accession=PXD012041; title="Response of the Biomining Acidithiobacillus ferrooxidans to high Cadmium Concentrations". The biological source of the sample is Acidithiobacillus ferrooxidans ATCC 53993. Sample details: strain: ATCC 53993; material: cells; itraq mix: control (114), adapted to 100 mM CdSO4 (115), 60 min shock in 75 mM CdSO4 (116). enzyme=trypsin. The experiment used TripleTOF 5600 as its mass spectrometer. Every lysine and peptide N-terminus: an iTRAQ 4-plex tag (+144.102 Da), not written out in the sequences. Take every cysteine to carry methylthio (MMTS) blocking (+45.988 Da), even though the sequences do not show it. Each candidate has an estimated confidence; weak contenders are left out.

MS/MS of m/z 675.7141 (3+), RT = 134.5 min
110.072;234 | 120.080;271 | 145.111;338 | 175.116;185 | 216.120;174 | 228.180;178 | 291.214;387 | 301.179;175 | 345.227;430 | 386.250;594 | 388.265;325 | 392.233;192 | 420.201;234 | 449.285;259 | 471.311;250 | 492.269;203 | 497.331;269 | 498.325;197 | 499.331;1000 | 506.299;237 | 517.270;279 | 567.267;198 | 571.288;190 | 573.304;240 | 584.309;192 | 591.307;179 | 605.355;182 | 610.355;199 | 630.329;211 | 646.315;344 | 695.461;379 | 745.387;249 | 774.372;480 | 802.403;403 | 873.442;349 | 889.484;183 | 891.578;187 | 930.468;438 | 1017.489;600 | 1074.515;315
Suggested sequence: LQIPVLTVSGAGVEGDAVR, 99%
Modified residues: only the fixed ones; Molecular formula: C86[13C]3H153N24[15N]O28; Precursor error: -9.0 ppm; Share of listed intensity explained: 48%
Ion assignments: 175.116 [y1], 345.227 [y3], 517.270 [y5], 646.315 [y6], 745.387 [y7], 802.403 [y8], 873.442 [y9], 930.468 [y10], 1017.489 [y11], 386.250 [b2], 499.331 [b3], 695.461 [b5], 891.578 [b7-H2O], 145.111 [cleaved tag]